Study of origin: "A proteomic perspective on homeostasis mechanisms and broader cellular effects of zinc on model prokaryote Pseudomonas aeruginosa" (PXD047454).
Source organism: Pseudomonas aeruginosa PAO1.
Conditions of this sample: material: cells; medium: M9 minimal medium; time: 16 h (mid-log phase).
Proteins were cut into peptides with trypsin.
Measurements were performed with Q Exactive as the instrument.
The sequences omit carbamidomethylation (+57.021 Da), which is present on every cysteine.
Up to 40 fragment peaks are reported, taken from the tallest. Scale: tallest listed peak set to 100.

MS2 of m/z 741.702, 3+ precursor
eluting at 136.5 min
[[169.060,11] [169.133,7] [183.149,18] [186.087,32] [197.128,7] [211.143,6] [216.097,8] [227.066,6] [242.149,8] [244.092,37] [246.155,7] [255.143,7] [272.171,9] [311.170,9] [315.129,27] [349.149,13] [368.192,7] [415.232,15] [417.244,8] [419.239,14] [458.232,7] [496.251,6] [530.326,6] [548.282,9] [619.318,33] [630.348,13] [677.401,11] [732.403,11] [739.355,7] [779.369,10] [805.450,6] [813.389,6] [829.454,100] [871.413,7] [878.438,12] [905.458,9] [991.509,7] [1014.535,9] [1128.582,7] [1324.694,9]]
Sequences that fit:
* GQYFTNTSPVNGQPIAEFPR | 0.99
Calculated monoisotopic mass: 2222.0756 Da
Matched intensity: 64%
Cleavages seen: 11 of 19
Precursor neutral mass: 2222.084 Da
Fragment assignments:
- 169.060: b2-NH3
- 169.133: PV-CO internal
- 183.149: PI-CO internal
- 186.087: b2
- 197.128: PV internal
- 211.143: PI internal
- 216.097: TN internal
- 255.143: y2-NH3
- 272.171: y2
- 311.170: PVN internal
- 349.149: b3
- 368.192: PVNG internal
- 415.232: y7 2+
- 419.239: y3
- 496.251: PVNGQ internal
- 548.282: y4
- 619.318: y5
- 732.403: y6
- 829.454: y7
- 1014.535: y9
- 1128.582: y10
- 1324.694: y12